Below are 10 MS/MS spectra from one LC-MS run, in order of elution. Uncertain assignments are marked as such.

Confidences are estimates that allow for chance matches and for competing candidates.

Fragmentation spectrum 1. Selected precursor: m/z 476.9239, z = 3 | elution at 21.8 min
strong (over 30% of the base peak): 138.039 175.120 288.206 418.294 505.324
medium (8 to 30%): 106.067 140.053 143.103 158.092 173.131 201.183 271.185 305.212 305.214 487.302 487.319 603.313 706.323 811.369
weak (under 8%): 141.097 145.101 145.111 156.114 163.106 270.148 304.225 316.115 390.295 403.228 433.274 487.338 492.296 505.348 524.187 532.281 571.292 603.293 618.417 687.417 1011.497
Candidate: (itraq8)-QMADSVVFAR isolated at M+1 55%
Fragment ions: 158.092 (y1-NH3+), 175.120 (y1+), 305.212 (intact tag), 433.274 (b1+), 492.296 (y4+)

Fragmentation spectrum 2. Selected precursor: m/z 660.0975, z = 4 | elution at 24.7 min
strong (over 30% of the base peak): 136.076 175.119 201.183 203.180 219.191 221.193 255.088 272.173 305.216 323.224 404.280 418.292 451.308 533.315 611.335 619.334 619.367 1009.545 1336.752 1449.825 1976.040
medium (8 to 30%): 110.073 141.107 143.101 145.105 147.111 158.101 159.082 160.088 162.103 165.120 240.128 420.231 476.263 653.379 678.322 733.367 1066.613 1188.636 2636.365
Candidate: unassigned

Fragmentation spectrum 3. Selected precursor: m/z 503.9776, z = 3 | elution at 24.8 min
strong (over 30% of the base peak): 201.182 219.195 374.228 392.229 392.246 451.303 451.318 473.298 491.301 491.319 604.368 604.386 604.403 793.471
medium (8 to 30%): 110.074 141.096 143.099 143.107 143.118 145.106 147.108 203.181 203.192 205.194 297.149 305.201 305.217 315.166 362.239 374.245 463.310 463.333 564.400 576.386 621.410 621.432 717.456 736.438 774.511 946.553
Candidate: (itraq8)-SVLLGN(deam)GLK(itraq8) 98%
Calculated monoisotopic mass: 1508.9388 Da; Explained intensity: 41%; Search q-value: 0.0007
Fragment ions: 392.246 (b1+), 451.318 (y1+), 463.310 (a2+), 473.298 (b2-H2O+), 491.319 (b2+), 564.400 (y2+), 604.403 (b3+), 621.432 (y3+), 736.438 (y4+), 774.511 (b5+), 793.471 (y5+), 946.553 (b7+)

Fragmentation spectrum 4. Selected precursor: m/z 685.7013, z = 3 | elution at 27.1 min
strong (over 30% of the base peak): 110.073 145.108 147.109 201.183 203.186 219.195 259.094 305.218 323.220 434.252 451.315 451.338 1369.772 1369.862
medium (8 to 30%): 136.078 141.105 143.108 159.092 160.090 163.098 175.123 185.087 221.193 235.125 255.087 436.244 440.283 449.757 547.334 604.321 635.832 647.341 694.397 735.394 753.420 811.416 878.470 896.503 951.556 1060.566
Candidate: (itraq8)-ELFTTPHIDNMK(itraq8) isolated at M+1 95%
Calculated monoisotopic mass: 2053.1128 Da; Explained intensity: 22%; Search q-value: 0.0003
Fragment ions: 110.073 (immonium H), 434.252 (b1+), 451.315 (y1+), 547.334 (b2+), 694.397 (b3+), 811.416 (y4+), 878.470 (b5-H2O+), 896.503 (b5+)

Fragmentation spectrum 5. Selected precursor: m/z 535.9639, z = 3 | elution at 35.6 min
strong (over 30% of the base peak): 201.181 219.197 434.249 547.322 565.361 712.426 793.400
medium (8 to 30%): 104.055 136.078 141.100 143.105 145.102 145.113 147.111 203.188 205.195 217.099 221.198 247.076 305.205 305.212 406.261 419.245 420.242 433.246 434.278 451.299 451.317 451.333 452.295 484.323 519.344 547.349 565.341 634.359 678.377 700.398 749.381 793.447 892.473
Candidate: (itraq8)-EIMDVFNK(itraq8) isolated at M+2 99%
Calculated monoisotopic mass: 1602.8901 Da; Explained intensity: 47%; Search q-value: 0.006
Fragment ions: 104.055 (immonium M), 247.076 (internal MD), 305.212 (intact tag), 406.261 (a1+), 434.249 (b1+), 451.317 (y1+), 519.344 (a2+), 547.349 (y2-H2O+), 565.361 (y2+), 678.377 (b3+), 712.426 (y3+), 793.400 (b4+), 892.473 (b5+)

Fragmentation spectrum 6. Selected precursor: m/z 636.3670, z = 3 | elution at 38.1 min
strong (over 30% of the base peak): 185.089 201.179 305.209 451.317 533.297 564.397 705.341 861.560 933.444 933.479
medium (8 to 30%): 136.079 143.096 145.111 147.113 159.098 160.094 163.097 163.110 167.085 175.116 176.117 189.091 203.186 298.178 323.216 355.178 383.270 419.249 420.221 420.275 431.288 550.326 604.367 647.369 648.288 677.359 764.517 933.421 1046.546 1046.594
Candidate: (itraq8)-NNN(deam)GLDIPSLLK(itraq8) 95%
Calculated monoisotopic mass: 1906.0985 Da; Explained intensity: 42%; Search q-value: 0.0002
Fragment ions: 305.209 (intact tag), 419.249 (b1+), 431.288 (y5++), 451.317 (y1+), 533.297 (b2+), 564.397 (y2+), 705.341 (b4+), 764.517 (y4+), 861.560 (y5+), 933.444 (b6+), 1046.546 (b7+)

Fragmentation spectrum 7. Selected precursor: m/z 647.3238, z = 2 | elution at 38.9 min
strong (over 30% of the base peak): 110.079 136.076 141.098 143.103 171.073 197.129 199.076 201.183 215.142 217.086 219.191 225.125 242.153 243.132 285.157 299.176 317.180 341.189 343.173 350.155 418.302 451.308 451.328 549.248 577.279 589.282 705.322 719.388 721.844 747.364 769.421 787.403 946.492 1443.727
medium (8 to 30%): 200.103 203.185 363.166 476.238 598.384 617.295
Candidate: IQGVWYAQLES 70%
Fragment ions: 136.076 (immonium Y), 217.086 (y2-H2O+), 225.125 (b2-NH3+), 242.153 (b2+), 285.157 (internal QGV), 299.176 (b3+), 363.166 (internal YAQ), 476.238 (y4+), 549.248 (internal WYAQ), 946.492 (b8+)

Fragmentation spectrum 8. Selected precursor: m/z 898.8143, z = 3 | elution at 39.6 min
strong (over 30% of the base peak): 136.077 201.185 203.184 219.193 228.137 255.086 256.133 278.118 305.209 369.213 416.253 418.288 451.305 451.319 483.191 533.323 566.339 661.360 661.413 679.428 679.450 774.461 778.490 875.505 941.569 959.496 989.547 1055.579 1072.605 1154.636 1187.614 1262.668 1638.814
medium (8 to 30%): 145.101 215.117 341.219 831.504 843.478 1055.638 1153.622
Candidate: (itraq8)-IDQLTNTN(deam)GYNVNYVLDK(itraq8) isolated at M+1 55% or (itraq8)-IDQLTNTNGYNVNYVLDK(itraq8) isolated at M+2 25% or (itraq8)-IDQLTNTNGYN(deam)VNYVLDK(itraq8) isolated at M+1 5%
Deamidation and a 13C precursor both add about 1 Da.
Fragment ions (first sequence): 136.077 (immonium Y), 305.209 (intact tag), 418.288 (b1+), 451.319 (y1+), 533.323 (b2+), 566.339 (y2+), 661.413 (y3-H2O+), 679.428 (y3+), 774.461 (b4+), 778.490 (y4+), 875.505 (b5+), 941.569 (y5+), 989.547 (b6+), 1055.579 (y6+), 1072.605 (b7-H2O+), 1187.614 (b8-H2O+), 1262.668 (b9+), 1638.814 (b12+)

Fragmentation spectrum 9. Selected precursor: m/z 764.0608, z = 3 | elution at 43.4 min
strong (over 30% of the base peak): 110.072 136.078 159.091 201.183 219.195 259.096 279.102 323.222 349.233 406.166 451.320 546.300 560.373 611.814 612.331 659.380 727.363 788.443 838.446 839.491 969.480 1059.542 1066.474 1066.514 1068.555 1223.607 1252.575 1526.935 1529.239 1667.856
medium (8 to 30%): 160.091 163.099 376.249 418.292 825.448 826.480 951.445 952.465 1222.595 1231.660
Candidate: (itraq8)-ALAYDMVYN(deam)GVEIGGGSLR 75%
Fragment ions: 136.078 (immonium Y), 376.249 (b1+), 546.300 (y6+), 560.373 (b3+), 611.814 (y12++), 659.380 (y7+), 838.446 (b5+), 1059.542 (y11+), 1068.555 (b7+), 1222.595 (y12+)

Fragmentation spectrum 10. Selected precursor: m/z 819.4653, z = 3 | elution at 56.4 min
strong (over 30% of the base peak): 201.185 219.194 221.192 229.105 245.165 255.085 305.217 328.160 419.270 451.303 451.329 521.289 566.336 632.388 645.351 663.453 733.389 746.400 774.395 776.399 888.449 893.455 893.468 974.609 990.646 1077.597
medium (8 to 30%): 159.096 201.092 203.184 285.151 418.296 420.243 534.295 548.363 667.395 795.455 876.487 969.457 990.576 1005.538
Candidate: (itraq8)-ESPQFIALFQPMVVLK(itraq8) isolated at M+1 40% or (itraq8)-ESPQFIALFQ(deam)PMVVLK(itraq8) 20%
Deamidation and a 13C precursor both add about 1 Da.
Fragment ions (first sequence): 521.289 (b2+), 746.400 (b4+), 893.468 (b5+), 990.646 (y6+), 1077.597 (b7+)

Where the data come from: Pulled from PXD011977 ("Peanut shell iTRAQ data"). Source species: Arachis hypogaea. Recorded for this sample: run type: fraction series; material: shell; extract: high-pH reversed-phase peptide fraction; itraq channels: mixed treatment conditions. Protease used: trypsin. The peptides were measured on TripleTOF 5600.